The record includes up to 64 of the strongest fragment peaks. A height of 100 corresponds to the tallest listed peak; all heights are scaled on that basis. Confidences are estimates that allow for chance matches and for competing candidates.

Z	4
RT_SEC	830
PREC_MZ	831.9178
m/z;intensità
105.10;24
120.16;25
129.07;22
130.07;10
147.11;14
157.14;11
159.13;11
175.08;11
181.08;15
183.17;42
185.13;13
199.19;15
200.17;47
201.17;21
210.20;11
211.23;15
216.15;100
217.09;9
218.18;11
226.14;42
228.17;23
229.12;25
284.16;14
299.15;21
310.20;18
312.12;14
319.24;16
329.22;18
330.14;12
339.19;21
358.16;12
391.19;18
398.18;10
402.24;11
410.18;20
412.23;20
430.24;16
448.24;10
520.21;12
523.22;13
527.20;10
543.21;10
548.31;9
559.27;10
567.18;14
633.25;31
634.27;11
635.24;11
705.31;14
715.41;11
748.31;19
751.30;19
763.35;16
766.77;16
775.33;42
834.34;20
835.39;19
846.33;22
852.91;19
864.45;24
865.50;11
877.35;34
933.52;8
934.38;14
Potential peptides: {"QVVEEPSPQLPADKFSAEFVDFTSQC[Carbamidomethyl]LKK": "highly likely"}
Modifications: carbamidomethylation on C26
Elemental formula: C149H230N36O48S
Calculated mass: 3323.6384 Da
Explained intensity: 22%
Peak identities: 120.16 [immonium F], 147.11 [y1], 200.17 [a2], 210.20 [b2-18], 228.17 [b2], 299.15 [a3], 310.20 [b3-17], 548.31 [y4], 567.18 [b5-18], 763.35 [y6], 864.45 [y7], 865.50 [y7 iso1], 877.35 [b16^2+]

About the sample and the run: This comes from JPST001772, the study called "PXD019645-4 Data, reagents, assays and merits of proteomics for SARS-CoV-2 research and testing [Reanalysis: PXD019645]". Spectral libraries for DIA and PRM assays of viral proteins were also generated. Proteolytic enzyme: trypsin. Acquired on Orbitrap Fusion Lumos. Expect fragment mass errors of up to 0.5 m/z.